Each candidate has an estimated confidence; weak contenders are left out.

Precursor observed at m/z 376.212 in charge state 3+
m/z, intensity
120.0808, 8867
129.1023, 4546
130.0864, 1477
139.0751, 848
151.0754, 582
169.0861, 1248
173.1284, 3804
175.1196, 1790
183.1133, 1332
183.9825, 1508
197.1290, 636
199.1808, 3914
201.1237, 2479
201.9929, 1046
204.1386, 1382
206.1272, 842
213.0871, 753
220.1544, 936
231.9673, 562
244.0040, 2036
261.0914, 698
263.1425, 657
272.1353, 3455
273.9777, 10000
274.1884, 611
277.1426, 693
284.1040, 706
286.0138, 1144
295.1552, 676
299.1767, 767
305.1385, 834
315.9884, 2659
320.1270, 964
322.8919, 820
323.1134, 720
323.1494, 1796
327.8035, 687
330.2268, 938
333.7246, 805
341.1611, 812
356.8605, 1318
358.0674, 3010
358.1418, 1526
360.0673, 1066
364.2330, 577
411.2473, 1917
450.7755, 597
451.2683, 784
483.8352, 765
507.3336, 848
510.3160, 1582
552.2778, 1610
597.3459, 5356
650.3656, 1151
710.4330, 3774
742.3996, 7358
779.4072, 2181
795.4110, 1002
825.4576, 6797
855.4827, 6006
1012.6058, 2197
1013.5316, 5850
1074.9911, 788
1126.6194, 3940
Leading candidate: TTVDLSVHVR - 98%
Mods: none
Intensity explained: 21%
Bonds covered: 7 of 9
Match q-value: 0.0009
Fragment ions: 175.1196 y1, 274.1884 y2, 411.2473 y3, 206.1272 y3²⁺, 510.3160 y4, 597.3459 y5, 299.1767 y5²⁺, 710.4330 y6, 825.4576 y7, 1126.6194 precursor

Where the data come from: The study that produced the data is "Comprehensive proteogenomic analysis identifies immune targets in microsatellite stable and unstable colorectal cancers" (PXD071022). In terms of species, the sample is from Homo sapiens. Experimental condition: material: primary tumor tissue (colon); clinical group: colorectal adenocarcinoma; extract: HLA class I peptides (W6/32 immunoprecipitation). There was no protease digestion in this experiment. Spectra were acquired on Orbitrap Ascend.